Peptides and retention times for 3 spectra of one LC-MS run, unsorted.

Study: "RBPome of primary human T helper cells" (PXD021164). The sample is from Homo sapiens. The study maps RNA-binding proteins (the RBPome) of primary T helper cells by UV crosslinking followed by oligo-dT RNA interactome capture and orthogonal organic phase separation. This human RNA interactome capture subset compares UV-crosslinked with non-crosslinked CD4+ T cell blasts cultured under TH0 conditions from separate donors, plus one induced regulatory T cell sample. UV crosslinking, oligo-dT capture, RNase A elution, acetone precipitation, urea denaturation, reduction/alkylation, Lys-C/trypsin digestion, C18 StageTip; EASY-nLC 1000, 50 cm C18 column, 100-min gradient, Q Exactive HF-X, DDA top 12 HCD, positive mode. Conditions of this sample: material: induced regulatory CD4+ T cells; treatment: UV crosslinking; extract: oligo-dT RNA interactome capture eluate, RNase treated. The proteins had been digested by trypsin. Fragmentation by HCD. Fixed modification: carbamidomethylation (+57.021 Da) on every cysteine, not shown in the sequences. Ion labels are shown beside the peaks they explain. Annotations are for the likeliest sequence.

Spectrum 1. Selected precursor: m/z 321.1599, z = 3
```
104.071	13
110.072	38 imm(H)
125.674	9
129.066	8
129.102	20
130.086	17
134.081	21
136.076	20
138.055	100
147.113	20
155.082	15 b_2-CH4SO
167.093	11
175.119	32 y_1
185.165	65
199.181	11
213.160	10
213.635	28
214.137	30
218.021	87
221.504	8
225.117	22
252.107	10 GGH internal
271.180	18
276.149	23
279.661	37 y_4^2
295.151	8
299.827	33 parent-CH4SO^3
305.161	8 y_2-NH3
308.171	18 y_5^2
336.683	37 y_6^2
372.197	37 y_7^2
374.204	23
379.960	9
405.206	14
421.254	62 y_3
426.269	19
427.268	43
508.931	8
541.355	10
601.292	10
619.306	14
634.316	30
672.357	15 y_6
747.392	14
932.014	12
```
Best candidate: AM[+15.9949]AGGHVFR
Confidence: near certain, 99%
Alternative assignments: n/a
Eluted at 27.5 min

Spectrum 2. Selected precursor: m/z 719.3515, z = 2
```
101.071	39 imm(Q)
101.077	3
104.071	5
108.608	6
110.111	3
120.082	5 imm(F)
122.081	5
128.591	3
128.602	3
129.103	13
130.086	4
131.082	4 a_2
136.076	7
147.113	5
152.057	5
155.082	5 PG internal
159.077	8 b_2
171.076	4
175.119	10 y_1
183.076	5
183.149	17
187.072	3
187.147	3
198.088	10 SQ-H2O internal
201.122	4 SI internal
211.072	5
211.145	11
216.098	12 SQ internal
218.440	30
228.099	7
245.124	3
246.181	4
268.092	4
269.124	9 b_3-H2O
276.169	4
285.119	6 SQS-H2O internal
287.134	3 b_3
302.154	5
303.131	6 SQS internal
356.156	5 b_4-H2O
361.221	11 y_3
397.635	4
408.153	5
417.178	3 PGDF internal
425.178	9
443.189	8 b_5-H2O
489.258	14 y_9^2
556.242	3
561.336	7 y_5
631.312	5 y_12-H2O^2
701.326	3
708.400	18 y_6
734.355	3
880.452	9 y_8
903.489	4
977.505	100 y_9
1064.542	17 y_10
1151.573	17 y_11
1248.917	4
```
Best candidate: ASQSSPGDFSISVR
Confidence: near certain, 99%
Alternative assignments: n/a
Eluted at 74.3 min

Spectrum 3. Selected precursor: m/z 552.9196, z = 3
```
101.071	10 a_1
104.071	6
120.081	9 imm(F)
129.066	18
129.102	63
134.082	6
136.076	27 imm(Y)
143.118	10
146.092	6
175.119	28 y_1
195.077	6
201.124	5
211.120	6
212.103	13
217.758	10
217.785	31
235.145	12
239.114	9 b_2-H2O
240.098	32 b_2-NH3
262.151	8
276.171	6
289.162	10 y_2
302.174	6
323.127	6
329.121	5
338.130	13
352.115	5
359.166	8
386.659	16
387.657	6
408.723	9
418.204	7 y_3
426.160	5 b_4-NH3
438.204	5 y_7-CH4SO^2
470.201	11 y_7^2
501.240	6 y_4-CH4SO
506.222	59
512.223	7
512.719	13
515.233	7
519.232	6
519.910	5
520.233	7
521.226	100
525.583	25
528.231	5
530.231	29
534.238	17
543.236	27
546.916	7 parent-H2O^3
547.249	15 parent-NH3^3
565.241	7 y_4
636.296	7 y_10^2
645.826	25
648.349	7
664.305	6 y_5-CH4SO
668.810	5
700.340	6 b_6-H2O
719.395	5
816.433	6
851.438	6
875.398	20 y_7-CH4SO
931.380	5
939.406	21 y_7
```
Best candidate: QQEGFKPNYM[+15.9949]ENR
Confidence: near certain, 99%
Alternative assignments: n/a
Eluted at 44.4 min